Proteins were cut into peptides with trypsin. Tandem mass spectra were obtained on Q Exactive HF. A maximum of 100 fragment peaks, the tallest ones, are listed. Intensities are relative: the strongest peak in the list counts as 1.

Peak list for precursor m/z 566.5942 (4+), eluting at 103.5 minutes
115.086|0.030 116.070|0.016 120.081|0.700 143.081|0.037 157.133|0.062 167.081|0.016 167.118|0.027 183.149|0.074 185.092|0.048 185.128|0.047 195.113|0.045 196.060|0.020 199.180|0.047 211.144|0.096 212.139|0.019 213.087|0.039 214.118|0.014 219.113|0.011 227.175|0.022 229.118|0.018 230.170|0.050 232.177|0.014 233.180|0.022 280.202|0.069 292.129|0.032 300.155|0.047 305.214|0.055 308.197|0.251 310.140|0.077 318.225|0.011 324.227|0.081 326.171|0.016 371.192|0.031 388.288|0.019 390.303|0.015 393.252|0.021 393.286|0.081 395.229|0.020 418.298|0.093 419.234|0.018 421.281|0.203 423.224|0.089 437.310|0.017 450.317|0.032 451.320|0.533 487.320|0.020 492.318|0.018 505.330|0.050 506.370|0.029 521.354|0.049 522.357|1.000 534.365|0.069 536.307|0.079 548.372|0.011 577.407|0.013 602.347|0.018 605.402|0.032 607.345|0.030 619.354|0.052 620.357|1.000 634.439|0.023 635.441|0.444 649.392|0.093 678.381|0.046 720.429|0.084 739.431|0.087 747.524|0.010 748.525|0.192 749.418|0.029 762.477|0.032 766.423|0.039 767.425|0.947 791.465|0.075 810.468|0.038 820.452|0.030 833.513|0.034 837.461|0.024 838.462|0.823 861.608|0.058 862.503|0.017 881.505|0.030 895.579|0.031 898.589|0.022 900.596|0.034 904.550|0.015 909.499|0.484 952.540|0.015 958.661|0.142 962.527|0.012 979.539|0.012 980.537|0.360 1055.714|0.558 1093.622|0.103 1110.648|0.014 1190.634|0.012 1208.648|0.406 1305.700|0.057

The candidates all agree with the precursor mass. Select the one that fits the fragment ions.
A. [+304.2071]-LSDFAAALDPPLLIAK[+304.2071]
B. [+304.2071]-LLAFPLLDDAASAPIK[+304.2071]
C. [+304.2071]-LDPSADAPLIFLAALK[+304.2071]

[+304.2071]-LSDFAAALDPPLLIAK[+304.2071] (A). Series b and y, matched ions: 18 for A, 2 for B and 4 for C.

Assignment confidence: 0.99
Ions assigned:
115.086	AA-CO internal
120.081	F immonium
143.081	AA internal
157.133	AL-CO internal
167.118	PP-CO internal
183.149	PL-CO internal
185.092	DP-CO internal
185.128	AL internal
195.113	PP internal
199.180	LL-CO internal
211.144	PL internal
213.087	DP internal
214.118	AAA internal
219.113	FA internal
227.175	LL internal
229.118	LD internal
300.155	ALD internal
305.214	intact tag
308.197	PPL internal
310.140	DPP internal
318.225	y3++
324.227	PLL internal
326.171	LDP internal
371.192	AALD internal
390.303	a1
418.298	b1
421.281	PPLL internal
423.224	LDPP internal
437.310	PLLI internal
451.320	y1
487.320	b2-H2O
505.330	b2
522.357	y2
534.365	PPLLI internal
602.347	b3-H2O
605.402	PPLLIA internal
620.357	b3
635.441	y3
739.431	a4
748.525	y4
749.418	b4-H2O
767.425	b4
810.468	a5
820.452	b5-H2O
838.462	b5
861.608	y5
881.505	a6
909.499	b6
952.540	a7
958.661	y6
962.527	b7-H2O
980.537	b7
1055.714	y7
1093.622	b8
1190.634	b9-H2O
1208.648	b9
1305.700	b10